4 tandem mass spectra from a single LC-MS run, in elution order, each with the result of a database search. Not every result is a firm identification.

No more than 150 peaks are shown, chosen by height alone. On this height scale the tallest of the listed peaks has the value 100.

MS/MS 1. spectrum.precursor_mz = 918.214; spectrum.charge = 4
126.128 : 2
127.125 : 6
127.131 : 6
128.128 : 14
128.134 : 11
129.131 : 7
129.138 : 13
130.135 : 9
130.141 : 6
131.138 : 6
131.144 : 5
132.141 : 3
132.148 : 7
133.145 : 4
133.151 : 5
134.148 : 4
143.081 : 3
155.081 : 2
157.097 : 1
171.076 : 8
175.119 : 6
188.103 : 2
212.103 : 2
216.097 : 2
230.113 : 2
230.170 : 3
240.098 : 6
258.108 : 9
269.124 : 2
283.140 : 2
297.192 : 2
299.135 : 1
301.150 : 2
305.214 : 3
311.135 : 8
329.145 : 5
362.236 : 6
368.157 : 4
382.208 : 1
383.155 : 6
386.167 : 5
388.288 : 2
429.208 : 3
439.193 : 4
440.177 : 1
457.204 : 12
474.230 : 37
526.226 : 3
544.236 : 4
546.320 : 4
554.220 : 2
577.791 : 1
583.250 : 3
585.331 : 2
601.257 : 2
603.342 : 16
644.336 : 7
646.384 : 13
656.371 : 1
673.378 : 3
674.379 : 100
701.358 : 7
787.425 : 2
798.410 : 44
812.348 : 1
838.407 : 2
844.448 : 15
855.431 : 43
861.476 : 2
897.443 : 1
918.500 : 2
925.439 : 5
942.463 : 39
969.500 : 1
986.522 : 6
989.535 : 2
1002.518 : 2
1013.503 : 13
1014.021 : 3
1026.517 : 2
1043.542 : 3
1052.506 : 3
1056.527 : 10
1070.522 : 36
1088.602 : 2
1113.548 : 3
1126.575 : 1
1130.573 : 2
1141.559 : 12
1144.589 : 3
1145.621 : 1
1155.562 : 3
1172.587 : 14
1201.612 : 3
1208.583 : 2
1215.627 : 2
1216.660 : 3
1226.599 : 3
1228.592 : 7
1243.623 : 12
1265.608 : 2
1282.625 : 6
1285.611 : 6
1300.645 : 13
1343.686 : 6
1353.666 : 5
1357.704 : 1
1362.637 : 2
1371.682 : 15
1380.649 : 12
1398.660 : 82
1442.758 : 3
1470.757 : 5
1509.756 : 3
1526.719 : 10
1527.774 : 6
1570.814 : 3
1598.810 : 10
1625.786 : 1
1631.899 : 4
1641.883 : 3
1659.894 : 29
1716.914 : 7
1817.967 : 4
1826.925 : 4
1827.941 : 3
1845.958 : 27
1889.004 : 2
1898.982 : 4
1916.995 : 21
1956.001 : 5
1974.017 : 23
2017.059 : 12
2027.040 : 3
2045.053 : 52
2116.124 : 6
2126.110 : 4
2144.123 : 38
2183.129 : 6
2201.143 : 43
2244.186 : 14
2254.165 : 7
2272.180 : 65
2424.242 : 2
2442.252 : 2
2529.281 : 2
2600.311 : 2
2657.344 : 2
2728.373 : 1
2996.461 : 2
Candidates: {"[TMTpro]-GPSGAP[Oxidation]GPDGNK[TMTpro]GEAGAVGAP[Oxidation]GSAGASGPGGLP[Oxidation]GER": "moderate"}
Annotated peaks: tag reporter 126.128, tag reporter 127.125, tag reporter 127.131, tag reporter 128.128, tag reporter 128.134, tag reporter 129.131, tag reporter 129.138, tag reporter 130.135, tag reporter 130.141, tag reporter 131.138, tag reporter 131.144, tag reporter 132.141, tag reporter 132.148, tag reporter 133.145, tag reporter 133.151, tag reporter 134.148, P[Oxidation]G-CO internal 143.081, GP internal 155.081, VG internal 157.097, P[Oxidation]G internal 171.076, y1 175.119, GPG internal 212.103, SGA internal 216.097, GEA-H2O internal 240.098, GEA internal 258.108, GPGG internal 269.124, GAP[Oxidation]G internal 299.135, intact tag 305.214, SGAP[Oxidation] internal 329.145, b1 362.236, P[Oxidation]GPD internal 383.155, P[Oxidation]GSAG internal 386.167, P[Oxidation]GPDG internal 440.177, y4-NH3 457.204, y4 474.230, b3 546.320, P[Oxidation]GPDGN internal 554.220, b4-H2O 585.331, b4 603.342, y6 644.336, a5 646.384, b5-H2O 656.371, b5 674.379, y7 701.358, b6 787.425, y8 798.410, y9-NH3 838.407, b7 844.448, y9 855.431, y10-NH3 925.439, y10 942.463, y11 1013.503, b17-H2O++ 1014.021, y12-H2O 1052.506, b9 1056.527, y12 1070.522, b10 1113.548, y13 1141.559, y14 1228.592, y15 1285.611, y16-H2O 1380.649, y16 1398.660, y18 1526.719, b32++ 1598.810, y19 1625.786, a12 1631.899, b12-H2O 1641.883, b12 1659.894, b13 1716.914, a14 1817.967, b14 1845.958, a15 1889.004, b15-H2O 1898.982, b15 1916.995, b16-H2O 1956.001, b16 1974.017, a17 2017.059, b17-H2O 2027.040, b17 2045.053, a18 2116.124, b18-H2O 2126.110, b18 2144.123, b19-H2O 2183.129, b19 2201.143, a20 2244.186, b20-H2O 2254.165, b20 2272.180, b22-H2O 2424.242, b22 2442.252, b23 2529.281, b24 2600.311, b25 2657.344, b26 2728.373, y31 2996.461

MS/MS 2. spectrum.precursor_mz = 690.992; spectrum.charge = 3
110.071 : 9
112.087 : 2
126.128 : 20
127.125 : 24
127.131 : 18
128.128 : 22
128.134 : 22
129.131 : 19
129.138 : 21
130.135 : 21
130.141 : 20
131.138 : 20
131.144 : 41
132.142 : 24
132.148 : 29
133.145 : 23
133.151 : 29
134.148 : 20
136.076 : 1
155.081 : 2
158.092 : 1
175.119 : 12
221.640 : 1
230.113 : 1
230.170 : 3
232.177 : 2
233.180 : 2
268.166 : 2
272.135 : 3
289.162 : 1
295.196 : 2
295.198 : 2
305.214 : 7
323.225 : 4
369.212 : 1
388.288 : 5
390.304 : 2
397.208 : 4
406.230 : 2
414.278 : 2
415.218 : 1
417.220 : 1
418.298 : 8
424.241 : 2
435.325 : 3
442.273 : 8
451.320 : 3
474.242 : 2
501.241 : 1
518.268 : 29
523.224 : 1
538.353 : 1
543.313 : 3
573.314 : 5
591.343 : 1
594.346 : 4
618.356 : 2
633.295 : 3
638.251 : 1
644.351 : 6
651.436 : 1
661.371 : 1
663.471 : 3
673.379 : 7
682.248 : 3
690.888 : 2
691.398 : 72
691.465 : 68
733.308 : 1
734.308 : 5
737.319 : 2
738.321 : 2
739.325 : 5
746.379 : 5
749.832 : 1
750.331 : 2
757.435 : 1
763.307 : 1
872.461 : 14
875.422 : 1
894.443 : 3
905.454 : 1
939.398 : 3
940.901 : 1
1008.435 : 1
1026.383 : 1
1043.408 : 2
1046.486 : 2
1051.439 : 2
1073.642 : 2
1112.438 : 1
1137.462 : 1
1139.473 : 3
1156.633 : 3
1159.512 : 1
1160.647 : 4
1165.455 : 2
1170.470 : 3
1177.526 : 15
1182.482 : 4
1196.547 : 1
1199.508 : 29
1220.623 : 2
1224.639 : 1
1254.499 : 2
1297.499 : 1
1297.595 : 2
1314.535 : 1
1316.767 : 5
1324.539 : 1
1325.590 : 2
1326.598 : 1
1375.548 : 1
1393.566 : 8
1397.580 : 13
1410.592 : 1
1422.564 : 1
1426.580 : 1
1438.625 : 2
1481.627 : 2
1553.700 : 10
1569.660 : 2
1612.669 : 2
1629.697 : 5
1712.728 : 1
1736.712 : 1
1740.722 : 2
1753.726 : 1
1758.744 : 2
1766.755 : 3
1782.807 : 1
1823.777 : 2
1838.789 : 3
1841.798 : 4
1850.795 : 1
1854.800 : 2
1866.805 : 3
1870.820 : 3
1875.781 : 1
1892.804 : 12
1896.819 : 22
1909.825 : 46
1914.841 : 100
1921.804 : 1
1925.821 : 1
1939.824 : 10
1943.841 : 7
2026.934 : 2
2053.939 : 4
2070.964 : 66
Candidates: {"[TMTpro]-HMALDMGNEIDTQNR, carrying a sodium ion in place of a proton (+21.982 Da) at an undetermined site": "high"}
Annotated peaks: imm(H) 110.071, imm(R-NH3) 112.087, tag reporter 126.128, tag reporter 127.125, tag reporter 127.131, tag reporter 128.128, tag reporter 128.134, tag reporter 129.131, tag reporter 129.138, tag reporter 130.135, tag reporter 130.141, tag reporter 131.138, tag reporter 131.144, tag reporter 132.142, tag reporter 132.148, tag reporter 133.145, tag reporter 133.151, tag reporter 134.148, y1-NH3 158.092, y1 175.119, b1++ 221.640, y2-NH3 272.135, y2 289.162, intact tag 305.214, a1 414.278, y3 417.220, b1 442.273, y4-NH3 501.241, y4 518.268, b2 573.314, y5 633.295, b3 644.351, y6 746.379, y13++ 749.832, y13++ isotope 750.331, b4 757.435, y7 875.422, b5 894.443, y9 1046.486, y10-H2O 1159.512, y10 1177.526, b8 1196.547, y11-NH3 1297.499, a9 1297.595, y11 1314.535, b9 1325.590, b9 isotope 1326.598, y12-NH3 1410.592, y13-NH3 1481.627, b11 1553.700, y14-NH3 1612.669, y14 1629.697, b13 1782.807, p 2070.964

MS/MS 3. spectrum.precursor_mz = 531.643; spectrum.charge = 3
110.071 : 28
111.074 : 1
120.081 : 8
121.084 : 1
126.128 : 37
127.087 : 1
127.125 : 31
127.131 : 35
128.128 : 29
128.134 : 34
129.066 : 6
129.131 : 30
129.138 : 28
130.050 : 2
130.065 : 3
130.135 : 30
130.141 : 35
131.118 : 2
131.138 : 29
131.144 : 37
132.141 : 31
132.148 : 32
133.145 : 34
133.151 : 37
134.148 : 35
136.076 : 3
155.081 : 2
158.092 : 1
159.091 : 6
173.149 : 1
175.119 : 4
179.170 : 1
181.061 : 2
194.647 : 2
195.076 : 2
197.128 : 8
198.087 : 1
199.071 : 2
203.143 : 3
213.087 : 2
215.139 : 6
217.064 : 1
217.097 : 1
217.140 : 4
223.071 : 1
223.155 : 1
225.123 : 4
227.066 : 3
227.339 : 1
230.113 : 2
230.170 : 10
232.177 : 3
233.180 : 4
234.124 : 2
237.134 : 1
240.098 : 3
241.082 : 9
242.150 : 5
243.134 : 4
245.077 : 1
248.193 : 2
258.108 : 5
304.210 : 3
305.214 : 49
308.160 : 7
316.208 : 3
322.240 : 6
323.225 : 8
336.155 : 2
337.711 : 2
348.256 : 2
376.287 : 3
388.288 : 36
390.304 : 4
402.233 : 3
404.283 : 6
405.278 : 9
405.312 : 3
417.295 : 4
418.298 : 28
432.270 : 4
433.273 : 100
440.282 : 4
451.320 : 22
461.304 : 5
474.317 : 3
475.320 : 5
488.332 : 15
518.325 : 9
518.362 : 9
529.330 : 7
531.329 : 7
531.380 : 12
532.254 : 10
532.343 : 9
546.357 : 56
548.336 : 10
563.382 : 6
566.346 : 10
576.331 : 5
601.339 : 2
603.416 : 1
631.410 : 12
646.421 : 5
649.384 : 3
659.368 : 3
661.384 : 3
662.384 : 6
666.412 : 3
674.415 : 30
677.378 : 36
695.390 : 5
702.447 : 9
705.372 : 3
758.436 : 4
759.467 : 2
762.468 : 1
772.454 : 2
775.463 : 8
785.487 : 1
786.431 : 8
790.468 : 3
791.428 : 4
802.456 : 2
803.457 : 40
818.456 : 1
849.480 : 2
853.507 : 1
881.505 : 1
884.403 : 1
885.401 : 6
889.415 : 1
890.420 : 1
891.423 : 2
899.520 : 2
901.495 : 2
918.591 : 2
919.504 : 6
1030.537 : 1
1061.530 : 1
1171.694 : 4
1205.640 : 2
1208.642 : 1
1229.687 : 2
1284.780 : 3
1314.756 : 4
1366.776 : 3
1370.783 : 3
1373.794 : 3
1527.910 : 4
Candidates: unidentified

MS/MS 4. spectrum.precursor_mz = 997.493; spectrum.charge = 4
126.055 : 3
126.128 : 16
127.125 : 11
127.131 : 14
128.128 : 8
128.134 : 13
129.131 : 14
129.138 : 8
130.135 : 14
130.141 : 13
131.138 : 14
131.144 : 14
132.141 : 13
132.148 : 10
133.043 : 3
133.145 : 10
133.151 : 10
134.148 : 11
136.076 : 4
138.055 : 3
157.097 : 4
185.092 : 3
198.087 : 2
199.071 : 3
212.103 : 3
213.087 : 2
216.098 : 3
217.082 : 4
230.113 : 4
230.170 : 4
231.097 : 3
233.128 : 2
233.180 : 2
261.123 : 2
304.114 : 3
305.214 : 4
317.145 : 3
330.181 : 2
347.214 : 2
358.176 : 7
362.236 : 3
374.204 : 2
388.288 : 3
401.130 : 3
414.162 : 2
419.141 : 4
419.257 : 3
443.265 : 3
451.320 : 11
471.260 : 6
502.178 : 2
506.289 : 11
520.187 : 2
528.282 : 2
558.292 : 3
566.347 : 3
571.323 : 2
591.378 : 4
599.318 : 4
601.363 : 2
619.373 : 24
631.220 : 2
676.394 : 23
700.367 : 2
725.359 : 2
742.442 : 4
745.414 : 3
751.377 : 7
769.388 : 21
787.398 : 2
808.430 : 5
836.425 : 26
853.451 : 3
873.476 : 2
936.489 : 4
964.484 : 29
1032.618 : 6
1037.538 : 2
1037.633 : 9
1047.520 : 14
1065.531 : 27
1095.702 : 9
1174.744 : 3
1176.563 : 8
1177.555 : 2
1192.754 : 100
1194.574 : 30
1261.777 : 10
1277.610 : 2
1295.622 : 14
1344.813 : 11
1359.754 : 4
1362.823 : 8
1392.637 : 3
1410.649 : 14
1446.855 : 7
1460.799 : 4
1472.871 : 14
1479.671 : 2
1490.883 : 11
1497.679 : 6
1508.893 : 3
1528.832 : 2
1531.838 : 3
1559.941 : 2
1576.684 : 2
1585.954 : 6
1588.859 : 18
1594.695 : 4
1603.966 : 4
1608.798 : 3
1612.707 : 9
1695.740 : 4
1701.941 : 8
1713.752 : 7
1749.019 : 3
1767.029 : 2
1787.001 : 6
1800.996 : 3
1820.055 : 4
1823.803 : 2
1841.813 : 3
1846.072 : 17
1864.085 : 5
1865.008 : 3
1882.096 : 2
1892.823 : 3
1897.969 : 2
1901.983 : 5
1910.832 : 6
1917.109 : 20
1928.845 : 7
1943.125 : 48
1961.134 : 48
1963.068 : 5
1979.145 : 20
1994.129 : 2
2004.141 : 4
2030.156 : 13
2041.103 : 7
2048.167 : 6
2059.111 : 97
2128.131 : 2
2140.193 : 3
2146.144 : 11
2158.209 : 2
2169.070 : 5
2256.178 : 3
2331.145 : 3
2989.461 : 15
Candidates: {"[TMTpro]-GGSLGC[Carbamidomethyl]QTETDSDTQSPPYLGATS[Phospho]PPK[TMTpro]DK[TMTpro]": "very high"}
Modifications: a TMTpro tag on the N-terminus, carbamidomethylation on C6, phosphorylation on S24, a TMTpro tag on K27 and a TMTpro tag on K29 | Chemical formula: C148[13C]21H272N37[15N]6O62PS | Calculated mass: 3985.9438 Da
Annotated peaks: tag reporter 126.128, tag reporter 127.125, tag reporter 127.131, tag reporter 128.128, tag reporter 128.134, tag reporter 129.131, tag reporter 129.138, tag reporter 130.135, tag reporter 130.141, tag reporter 131.138, tag reporter 131.144, tag reporter 132.141, tag reporter 132.148, imm(C(cam)) 133.043, tag reporter 133.145, tag reporter 133.151, tag reporter 134.148, imm(Y) 136.076, SP-CO internal 157.097, SP internal 185.092, QS-H2O internal 198.087, TD-H2O internal 199.071, QT-H2O internal 212.103, TE-H2O internal 213.087, QS internal 216.098, TD internal 217.082, QT internal 230.113, TE internal 231.097, PY-CO internal 233.128, PY internal 261.123, TDS internal 304.114, intact tag 305.214, TQS internal 317.145, PPY internal 358.176, b1 362.236, TDSD internal 419.141, b2 419.257, y1 451.320, PPYL internal 471.260, b3 506.289, PPYLG internal 528.282, y2 566.347, a4 591.378, PPYLGA internal 599.318, b4-H2O 601.363, b4 619.373, b5 676.394, PPK[TMTpro]D internal 742.442, a6 808.430, b6 836.425, a7 936.489, b7 964.484, a8 1037.538, b8-H2O 1047.520, b8 1065.531, y4 1095.702, y5-H2O 1174.744, b9-H2O 1176.563, y5 1192.754, b9 1194.574, y6-H3PO4 1261.777, b10-H2O 1277.610, b10 1295.622, y6 1359.754, y7-H3PO4 1362.823, b11-H2O 1392.637, b11 1410.649, y7 1460.799, b12-H2O 1479.671, y9-H3PO4 1490.883, b12 1497.679, y8 1531.838, y9 1588.859, b13-H2O 1594.695, y10-H3PO4 1603.966, b13 1612.707, b14-H2O 1695.740, y10 1701.941, b14 1713.752, y11-H3PO4 1767.029, b15-H2O 1823.803, b15 1841.813, y12-H3PO4 1864.085, y11 1865.008, b16-H2O 1910.832, b16 1928.845, y13-H3PO4 1961.134, y13-H2O 2041.103, y14-H3PO4 2048.167, y13 2059.111, y14-H2O 2128.131, y14 2146.144, y15-H2O 2256.178

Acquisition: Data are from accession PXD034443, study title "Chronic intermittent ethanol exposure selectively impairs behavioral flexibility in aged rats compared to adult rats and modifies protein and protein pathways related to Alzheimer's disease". The biological source of the sample is Rattus norvegicus. Sample conditions: material: hippocampus; time: young adult (8 weeks old at start); tmt mix: ethanol gavage and water gavage rats; fraction: 18. The sample was digested using trypsin. Spectrometer: Q Exactive HF.